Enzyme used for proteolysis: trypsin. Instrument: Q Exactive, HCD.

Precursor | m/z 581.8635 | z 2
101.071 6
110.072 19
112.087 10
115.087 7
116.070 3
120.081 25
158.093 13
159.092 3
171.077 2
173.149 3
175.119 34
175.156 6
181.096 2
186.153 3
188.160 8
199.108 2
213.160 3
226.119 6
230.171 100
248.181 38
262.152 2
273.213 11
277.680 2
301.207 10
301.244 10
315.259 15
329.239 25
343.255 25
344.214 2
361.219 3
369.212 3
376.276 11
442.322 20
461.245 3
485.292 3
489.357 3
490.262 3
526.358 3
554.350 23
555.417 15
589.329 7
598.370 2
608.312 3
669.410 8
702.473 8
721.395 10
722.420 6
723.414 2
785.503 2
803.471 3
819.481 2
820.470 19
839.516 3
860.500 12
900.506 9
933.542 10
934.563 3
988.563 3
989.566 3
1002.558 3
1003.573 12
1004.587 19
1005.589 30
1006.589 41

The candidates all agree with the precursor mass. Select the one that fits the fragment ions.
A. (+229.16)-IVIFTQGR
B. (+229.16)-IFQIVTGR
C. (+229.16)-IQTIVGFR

(+229.16)-IVIFTQGR, listed as A. Ion matches (b and y): 9 for A, 3 for B and 3 for C.

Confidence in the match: very strong
Peak annotations:
- immonium Q, 101.071
- immonium R-NH3, 112.087
- immonium F, 120.081
- y1-NH3, 158.093
- y1, 175.119
- cleaved tag, 230.171
- a1, 315.259
- b1, 343.255
- b2, 442.322
- y4, 461.245
- internal-IFTQ, 490.262
- b3, 555.417
- y5, 608.312
- b4, 702.473
- y6, 721.395
- b5-H2O, 785.503
- y7, 820.470